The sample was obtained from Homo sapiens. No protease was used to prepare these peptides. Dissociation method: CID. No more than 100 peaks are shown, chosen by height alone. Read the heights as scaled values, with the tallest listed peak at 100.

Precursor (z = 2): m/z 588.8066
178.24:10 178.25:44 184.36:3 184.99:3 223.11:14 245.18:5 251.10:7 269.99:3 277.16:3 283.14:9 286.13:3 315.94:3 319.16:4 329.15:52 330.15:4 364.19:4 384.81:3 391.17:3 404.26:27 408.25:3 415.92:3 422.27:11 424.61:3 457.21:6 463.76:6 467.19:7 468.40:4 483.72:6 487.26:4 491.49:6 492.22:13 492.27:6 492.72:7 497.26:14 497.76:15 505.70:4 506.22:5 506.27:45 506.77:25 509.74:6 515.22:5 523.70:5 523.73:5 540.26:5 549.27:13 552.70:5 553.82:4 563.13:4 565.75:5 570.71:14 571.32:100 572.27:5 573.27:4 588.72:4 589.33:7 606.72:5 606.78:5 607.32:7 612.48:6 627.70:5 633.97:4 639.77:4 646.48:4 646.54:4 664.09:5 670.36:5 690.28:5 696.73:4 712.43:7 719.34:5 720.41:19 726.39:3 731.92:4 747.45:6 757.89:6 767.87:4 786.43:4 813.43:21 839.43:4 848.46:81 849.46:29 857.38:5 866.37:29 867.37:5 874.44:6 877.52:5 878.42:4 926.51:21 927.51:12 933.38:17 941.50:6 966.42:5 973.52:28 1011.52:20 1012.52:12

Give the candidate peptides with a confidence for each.
1. SYLSRLQYF (99%)

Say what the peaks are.
223.11 a(2) | 251.10 b(2) | 329.15 y(2) | 330.15 y(2) isotope | 364.19 b(3) | 457.21 y(3) | 463.76 y(7)++ | 497.26 b(8)-H2O++ | 497.76 b(8)-H2O++ isotope | 506.27 b(8)++ | 506.77 b(8)++ isotope | 607.32 b(5) | 720.41 b(6) | 726.39 y(5) | 813.43 y(6) | 848.46 b(7) | 849.46 b(7) isotope | 926.51 y(7) | 927.51 y(7) isotope | 1011.52 b(8) | 1012.52 b(8) isotope

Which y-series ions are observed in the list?
y2, y3, y5, y6 and y7.

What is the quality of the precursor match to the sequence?
The error is +1.0 ppm, given a calculated m/z of 588.8060.